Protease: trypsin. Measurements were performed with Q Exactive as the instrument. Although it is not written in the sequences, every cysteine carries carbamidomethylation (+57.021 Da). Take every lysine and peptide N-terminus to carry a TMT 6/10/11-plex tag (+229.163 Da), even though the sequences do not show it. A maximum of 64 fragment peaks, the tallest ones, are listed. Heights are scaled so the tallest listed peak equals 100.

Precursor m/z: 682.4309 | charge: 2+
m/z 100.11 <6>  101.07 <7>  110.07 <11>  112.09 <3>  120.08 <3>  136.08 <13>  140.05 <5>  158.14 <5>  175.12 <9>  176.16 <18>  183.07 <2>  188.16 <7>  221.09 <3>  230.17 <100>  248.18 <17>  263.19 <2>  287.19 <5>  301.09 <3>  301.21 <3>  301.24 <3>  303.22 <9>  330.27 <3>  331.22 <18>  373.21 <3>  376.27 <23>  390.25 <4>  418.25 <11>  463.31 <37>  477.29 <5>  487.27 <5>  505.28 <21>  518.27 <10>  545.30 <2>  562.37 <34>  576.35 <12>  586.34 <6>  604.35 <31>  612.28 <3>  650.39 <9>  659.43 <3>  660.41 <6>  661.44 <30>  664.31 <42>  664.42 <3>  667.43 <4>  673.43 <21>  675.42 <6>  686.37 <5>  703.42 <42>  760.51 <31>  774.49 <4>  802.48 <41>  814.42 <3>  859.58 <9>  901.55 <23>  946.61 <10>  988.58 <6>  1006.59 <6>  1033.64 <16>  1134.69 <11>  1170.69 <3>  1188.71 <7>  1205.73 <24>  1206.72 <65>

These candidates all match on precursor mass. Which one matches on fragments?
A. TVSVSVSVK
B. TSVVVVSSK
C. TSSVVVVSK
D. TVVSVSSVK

TSSVVVVSK, option C. Per candidate, the matched b and y ions number 8 for A, 8 for B, 16 for C and 6 for D.

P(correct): 99%
Ion assignments: 230.17 tag ion, 303.22 a1+, 331.22 b1+, 373.21 internal SSVV, 376.27 y1+, 390.25 a2+, 418.25 b2+, 463.31 y2+, 477.29 a3+, 487.27 b3-H2O+, 505.28 b3+, 562.37 y3+, 576.35 a4+, 586.34 b4-H2O+, 604.35 b4+, 661.44 y4+, 673.43 p-H2O++, 675.42 a5+, 703.42 b5+, 760.51 y5+, 774.49 a6+, 802.48 b6+, 859.58 y6+, 901.55 b7+, 946.61 y7+, 988.58 b8+, 1033.64 y8+